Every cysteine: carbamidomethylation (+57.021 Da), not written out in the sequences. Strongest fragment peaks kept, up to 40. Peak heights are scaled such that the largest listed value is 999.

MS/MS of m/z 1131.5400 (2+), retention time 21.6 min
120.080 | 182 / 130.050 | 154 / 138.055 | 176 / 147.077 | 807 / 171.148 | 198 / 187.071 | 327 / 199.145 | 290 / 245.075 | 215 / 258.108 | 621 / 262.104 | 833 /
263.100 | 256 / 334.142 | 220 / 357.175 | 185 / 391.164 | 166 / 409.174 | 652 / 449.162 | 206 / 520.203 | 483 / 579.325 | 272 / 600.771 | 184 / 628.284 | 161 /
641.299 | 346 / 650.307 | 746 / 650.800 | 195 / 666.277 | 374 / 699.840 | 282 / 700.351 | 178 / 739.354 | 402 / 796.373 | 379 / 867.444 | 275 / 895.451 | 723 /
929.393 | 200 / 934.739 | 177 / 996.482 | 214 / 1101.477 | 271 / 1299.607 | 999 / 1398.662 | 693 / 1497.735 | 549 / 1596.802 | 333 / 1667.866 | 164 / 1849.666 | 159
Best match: VVTAAHCGVTTSDVVVAGEFDQ
Confidence in the match: near certain
Other possibilities: none in contention
Modifications: only the fixed ones
Formula: C96H152N26O35S
Theoretical neutral mass: 2261.0634 Da
Mass error: +0.9 ppm
Cleavages seen: 14 of 21
Precursor neutral mass: 2261.065 Da
Termini: one end was not made by the enzyme
Order not shown by the fragments: T3-H6, T11-D13, G18-E19
Fragment ions:
| m/z | ion |
|---|---|
| 120.080 | imm F |
| 130.050 | y1-NH3 |
| 147.077 | y1 |
| 171.148 | a2 |
| 187.071 | internal GE |
| 199.145 | b2 |
| 245.075 | y2-NH3 |
| 258.108 | internal AGE |
| 262.104 | y2 |
| 334.142 | internal GEF |
| 357.175 | internal VAGE |
| 391.164 | y3-H2O |
| 409.174 | y3 |
| 520.203 | y4-H2O |
| 579.325 | b6 |
| 641.299 | b13-H2O²⁺ |
| 650.307 | b13²⁺ |
| 666.277 | y6 |
| 699.840 | b14²⁺ |
| 739.354 | b7 |
| 796.373 | b8 |
| 895.451 | b9 |
| 996.482 | b10 |
| 1299.607 | b13 |
| 1398.662 | b14 |
| 1497.735 | b15 |
| 1596.802 | b16 |
| 1667.866 | b17 |

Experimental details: The origin of the sample is Homo sapiens. The sample: material: sperm; extract: acid-extracted protamines, gel bands of protamine 1 and 2. The peptides result from digestion with chymotrypsin. Spectra were acquired on Orbitrap Fusion Lumos.